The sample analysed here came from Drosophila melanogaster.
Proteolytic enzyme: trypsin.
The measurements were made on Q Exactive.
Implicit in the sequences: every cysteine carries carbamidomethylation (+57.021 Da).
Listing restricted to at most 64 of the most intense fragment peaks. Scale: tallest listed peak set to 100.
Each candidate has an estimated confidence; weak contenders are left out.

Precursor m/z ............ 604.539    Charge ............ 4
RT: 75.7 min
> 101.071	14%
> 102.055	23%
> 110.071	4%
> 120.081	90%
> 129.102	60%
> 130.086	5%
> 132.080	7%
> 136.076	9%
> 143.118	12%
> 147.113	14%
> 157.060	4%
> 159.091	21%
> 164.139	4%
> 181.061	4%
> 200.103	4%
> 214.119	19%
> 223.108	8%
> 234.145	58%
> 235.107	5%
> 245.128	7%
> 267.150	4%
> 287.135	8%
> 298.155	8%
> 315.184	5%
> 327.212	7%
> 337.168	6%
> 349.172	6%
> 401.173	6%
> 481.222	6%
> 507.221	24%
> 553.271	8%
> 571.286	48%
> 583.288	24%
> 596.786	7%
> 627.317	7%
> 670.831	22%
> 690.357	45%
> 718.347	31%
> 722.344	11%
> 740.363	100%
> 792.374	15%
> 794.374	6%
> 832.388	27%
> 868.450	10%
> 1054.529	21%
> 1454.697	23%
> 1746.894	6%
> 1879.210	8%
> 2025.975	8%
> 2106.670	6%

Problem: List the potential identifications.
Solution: GLREDFNENSAQWKPFFDSK, 0.99

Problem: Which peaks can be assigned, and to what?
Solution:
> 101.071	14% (immonium Q)
> 102.055	23% (immonium E)
> 110.071	4% (unassigned)
> 120.081	90% (immonium F)
> 129.102	60% (y1-18)
> 130.086	5% (y1-17)
> 132.080	7% (unassigned)
> 136.076	9% (unassigned)
> 143.118	12% (a2)
> 147.113	14% (y1)
> 157.060	4% (unassigned)
> 159.091	21% (immonium W)
> 164.139	4% (unassigned)
> 181.061	4% (unassigned)
> 200.103	4% (AQ internal)
> 214.119	19% (unassigned)
> 223.108	8% (unassigned)
> 234.145	58% (y2)
> 235.107	5% (unassigned)
> 245.128	7% (PF internal)
> 267.150	4% (unassigned)
> 287.135	8% (SAQ internal)
> 298.155	8% (unassigned)
> 315.184	5% (unassigned)
> 327.212	7% (b3)
> 337.168	6% (unassigned)
> 349.172	6% (y3)
> 401.173	6% (RED internal)
> 481.222	6% (b8^2)
> 507.221	24% (PFFD internal)
> 553.271	8% (b5-18)
> 571.286	48% (b5)
> 583.288	24% (y9-17^2)
> 596.786	7% (unassigned)
> 627.317	7% (y10^2)
> 670.831	22% (y11^2)
> 690.357	45% (a6)
> 718.347	31% (b6)
> 722.344	11% (y6-18)
> 740.363	100% (y6)
> 792.374	15% (y13^2)
> 794.374	6% (unassigned)
> 832.388	27% (b7)
> 868.450	10% (y7)
> 1054.529	21% (y8)
> 1454.697	23% (y12)
> 1746.894	6% (unassigned)
> 1879.210	8% (unassigned)
> 2025.975	8% (unassigned)
> 2106.670	6% (unassigned)

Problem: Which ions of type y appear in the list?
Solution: y1, y2, y3, y6, y7, y8, y10, y11, y12 and y13.

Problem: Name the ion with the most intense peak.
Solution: m/z 740.363 is y6: the last 6 residues (PFFDSK), charge 1+.

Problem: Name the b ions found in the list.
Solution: b3, b5, b6, b7 and b8.

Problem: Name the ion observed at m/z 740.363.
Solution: The peak at m/z 740.363 is assigned to y6, which represents the last 6 residues (PFFDSK), charge 1+.